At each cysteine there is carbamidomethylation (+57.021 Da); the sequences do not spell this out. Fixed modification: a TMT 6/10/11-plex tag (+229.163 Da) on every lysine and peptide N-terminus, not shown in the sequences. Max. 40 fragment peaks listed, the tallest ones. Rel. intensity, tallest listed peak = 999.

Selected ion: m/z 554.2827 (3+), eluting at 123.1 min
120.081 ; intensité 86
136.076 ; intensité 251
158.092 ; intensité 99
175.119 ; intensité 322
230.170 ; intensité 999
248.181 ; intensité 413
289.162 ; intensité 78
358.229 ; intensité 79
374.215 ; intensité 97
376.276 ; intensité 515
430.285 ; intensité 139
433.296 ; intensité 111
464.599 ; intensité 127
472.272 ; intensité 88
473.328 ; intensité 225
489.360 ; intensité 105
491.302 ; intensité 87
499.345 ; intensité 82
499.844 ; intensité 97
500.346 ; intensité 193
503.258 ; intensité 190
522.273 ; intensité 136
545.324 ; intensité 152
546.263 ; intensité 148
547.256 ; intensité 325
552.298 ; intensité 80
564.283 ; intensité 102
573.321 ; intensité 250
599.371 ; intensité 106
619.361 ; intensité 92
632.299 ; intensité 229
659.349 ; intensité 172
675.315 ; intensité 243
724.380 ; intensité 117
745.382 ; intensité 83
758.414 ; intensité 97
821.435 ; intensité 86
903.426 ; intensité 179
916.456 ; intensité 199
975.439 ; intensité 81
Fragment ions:
| m/z | ion |
|---|---|
| 158.092 | y1-NH3 |
| 175.119 | y1 |
| 230.170 | tag ion |
| 358.229 | b1 |
| 374.215 | y3 |
| 472.272 | b3 |
| 503.258 | y4 |
| 545.324 | a4 |
| 573.321 | b4 |
| 632.299 | y5 |
| 745.382 | y6 |
| 916.456 | b7 |
| 975.439 | y8 |
Proposed peptide: QGGTLDDLEEQAR
Chance of being right: 99%
Alternatives: none close
Molecular formula: C65[13C]4H114N19[15N]O27; Error: -0.2 ppm; Organism: Homo sapiens; Observed mass: 1659.826 Da; Residues whose order the peaks leave open: Q11-A12

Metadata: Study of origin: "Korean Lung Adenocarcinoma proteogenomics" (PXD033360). The origin of the sample is Homo sapiens. Digestion protease: trypsin. Fragment spectra were generated by HCD and measured on Q Exactive.